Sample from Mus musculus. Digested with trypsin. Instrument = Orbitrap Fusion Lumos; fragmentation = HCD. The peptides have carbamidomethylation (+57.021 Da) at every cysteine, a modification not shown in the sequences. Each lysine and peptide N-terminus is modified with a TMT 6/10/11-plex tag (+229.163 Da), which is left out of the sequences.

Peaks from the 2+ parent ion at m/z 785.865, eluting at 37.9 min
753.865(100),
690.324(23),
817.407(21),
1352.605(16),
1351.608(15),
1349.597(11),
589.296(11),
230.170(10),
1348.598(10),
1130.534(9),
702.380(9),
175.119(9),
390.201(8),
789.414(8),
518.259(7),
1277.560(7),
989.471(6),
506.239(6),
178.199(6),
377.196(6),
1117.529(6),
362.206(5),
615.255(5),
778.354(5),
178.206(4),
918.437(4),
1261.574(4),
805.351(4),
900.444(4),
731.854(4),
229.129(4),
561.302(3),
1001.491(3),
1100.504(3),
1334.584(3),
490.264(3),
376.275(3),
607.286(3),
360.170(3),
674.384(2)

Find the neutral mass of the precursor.
It comes to 1569.715 Da, via (m/z − 1.00728) × 2.

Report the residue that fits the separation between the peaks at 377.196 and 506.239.
Delta = 129.043; match: glutamate (E) (residue mass 129.043).

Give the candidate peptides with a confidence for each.
#1 CQALDM[Oxidation]TEMAR (99%)

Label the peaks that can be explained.
| m/z | ion |
|---|---|
| 175.119 | y1 |
| 377.196 | y3 |
| 506.239 | y4 |
| 607.286 | y5 |
| 390.201 | b1 |
| 518.259 | b2 |
| 589.296 | b3 |
| 702.380 | b4 |
| 817.407 | b5 |
| 229.129 | y2-NH3 |
| 360.170 | y3-NH3 |
| 690.324 | y6-CH4SO |
| 805.351 | y7-CH4SO |
| 918.437 | y8-CH4SO |
| 989.471 | y9-CH4SO |
| 1117.529 | y10-CH4SO |
| 900.444 | b6-CH4SO |
| 1001.491 | b7-CH4SO |
| 1130.534 | b8-CH4SO |
| 1261.574 | b9-CH4SO |
| 362.206 | a1 |
| 490.264 | a2 |
| 561.302 | a3 |
| 674.384 | a4 |
| 789.414 | a5 |
| 753.865 | precursor-CH4SO 2+ |
| 230.170 | whole tag |